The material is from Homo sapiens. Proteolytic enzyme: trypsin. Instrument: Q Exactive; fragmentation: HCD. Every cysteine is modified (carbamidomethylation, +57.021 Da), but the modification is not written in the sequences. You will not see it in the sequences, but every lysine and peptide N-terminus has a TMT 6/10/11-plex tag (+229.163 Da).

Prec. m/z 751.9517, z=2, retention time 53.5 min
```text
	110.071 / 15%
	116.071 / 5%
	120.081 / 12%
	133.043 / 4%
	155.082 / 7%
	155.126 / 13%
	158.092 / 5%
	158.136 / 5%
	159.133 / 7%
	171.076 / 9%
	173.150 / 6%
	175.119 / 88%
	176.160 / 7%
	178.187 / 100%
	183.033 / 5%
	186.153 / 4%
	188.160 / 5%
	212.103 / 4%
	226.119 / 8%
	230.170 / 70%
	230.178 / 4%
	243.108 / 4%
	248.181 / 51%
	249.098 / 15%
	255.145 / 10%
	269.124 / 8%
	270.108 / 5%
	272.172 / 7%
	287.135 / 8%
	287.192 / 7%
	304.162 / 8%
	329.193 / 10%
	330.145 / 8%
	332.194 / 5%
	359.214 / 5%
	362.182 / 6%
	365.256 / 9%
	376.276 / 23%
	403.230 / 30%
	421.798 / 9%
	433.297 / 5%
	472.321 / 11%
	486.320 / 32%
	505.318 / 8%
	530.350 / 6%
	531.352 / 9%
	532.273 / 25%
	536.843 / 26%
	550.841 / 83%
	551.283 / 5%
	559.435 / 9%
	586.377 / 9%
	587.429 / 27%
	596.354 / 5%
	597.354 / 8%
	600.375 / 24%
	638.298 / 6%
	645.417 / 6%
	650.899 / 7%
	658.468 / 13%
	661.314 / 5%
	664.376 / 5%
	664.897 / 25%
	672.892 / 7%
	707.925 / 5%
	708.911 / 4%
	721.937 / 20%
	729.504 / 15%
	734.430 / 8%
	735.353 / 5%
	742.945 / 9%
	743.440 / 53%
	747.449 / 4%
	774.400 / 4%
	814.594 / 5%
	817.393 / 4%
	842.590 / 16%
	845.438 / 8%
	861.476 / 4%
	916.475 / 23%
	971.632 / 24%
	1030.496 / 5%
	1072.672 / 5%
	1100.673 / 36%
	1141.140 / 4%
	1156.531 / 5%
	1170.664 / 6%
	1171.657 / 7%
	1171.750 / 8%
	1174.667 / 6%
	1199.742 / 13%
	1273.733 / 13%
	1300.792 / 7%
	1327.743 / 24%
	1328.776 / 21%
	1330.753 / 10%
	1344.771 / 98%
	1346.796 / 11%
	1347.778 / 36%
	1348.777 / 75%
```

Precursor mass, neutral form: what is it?
From (m/z − 1.00728) × 2 we get 1501.889 Da.

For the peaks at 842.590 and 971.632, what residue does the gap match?
The match is glutamate (E): gap 129.042, residue mass 129.043.

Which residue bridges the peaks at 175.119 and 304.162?
They sit 129.043 apart, and that matches glutamate (E) (residue mass 129.043).

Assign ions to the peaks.
175.119	y1 +R
304.162	y2 +E
403.230	y3 +V
532.273	y4 +E
661.314	y5 +E
774.400	y6 +L
845.438	y7 +A
916.475	y8 +A
587.429	b1 +K
658.468	b2 +A
729.504	b3 +A
842.590	b4 +L
421.798	b4^2
971.632	b5 +E
486.320	b5^2
1100.673	b6 +E
550.841	b6^2
1199.742	b7 +V
600.375	b7^2
1328.776	b8 +E
664.897	b8^2
158.092	y1-NH3
287.135	y2-NH3
559.435	a1
814.594	a4
1072.672	a6
1171.750	a7
1300.792	a8
742.945	parent-H2O^2
743.440	parent-NH3^2
230.170	intact tag

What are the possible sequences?
- KAALEEVER: high

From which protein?
Plectin (PLEC, Q15149), residues 2142 to 2150.

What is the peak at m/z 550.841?
That's b6^2 at m/z 550.841, in other words the first 6 residues (KAALEE), charge 2+.